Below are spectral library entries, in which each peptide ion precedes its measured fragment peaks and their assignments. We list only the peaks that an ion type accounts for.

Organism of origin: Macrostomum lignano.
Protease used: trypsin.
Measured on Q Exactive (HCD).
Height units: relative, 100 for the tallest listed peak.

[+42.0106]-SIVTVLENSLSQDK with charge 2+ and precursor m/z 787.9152
129.102/7 [y1-H2O]
173.128/13 [VT-CO internal]
201.123/23 [VT internal]
225.123/71 [b2-H2O]
243.133/79 [b2]
262.139/15 [y2]
314.207/19 [a3]
331.124/11 [ENS internal]
342.202/35 [b3]
390.196/10 [y3]
425.239/100 [b4-H2O]
443.249/19 [b4]
477.230/42 [y4]
524.308/50 [b5-H2O]
590.313/12 [y5]
791.386/19 [y7]
920.428/20 [y8]
1033.513/53 [y9]
1132.574/15 [y10]
1233.628/26 [y11]
Posterior probability: 99%